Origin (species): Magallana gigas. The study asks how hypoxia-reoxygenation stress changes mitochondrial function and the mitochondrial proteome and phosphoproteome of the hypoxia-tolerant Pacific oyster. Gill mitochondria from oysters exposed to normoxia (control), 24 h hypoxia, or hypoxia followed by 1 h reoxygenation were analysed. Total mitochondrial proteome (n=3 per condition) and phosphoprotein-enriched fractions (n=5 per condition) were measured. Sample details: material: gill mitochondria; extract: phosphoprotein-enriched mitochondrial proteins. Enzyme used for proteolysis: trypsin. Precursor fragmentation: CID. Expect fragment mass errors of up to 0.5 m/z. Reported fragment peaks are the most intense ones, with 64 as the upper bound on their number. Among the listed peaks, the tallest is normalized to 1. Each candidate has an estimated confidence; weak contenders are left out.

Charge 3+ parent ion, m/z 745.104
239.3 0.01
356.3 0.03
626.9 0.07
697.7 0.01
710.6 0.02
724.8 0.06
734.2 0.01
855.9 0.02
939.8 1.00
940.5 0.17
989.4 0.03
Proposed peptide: [Acetyl]-TLVPAGVSAVIITALHPLGYAK
Probability correct: 60%
Alternatives: none
Neutral mass: 2232.290 Da
Fragment annotation: 939.8 -> y19^2, 626.9 -> y19^3, 989.4 -> y20^2 +V, 356.3 -> b3 +[Acetyl]-TLV